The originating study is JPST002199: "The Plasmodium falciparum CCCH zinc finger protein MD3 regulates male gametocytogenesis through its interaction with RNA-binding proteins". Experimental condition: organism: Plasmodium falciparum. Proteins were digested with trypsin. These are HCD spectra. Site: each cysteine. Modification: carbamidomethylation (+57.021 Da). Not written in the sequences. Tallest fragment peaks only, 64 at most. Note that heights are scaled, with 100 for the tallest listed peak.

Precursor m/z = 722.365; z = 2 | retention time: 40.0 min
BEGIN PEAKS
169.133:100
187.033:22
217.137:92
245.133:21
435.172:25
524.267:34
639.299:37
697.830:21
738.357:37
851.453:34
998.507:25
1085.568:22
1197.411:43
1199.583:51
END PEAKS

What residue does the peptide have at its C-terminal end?
K, lysine.

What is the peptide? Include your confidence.
IMNSFLVDTFEK (99%)

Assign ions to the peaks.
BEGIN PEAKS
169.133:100 [?]
187.033:22 [?]
217.137:92 [a2]
245.133:21 [b2]
435.172:25 [?]
524.267:34 [y4]
639.299:37 [y5]
697.830:21 [?]
738.357:37 [y6]
851.453:34 [y7]
998.507:25 [y8]
1085.568:22 [y9]
1197.411:43 [?]
1199.583:51 [y10]
END PEAKS

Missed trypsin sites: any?
None were missed.

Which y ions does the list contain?
y4, y5, y6, y7, y8, y9 and y10.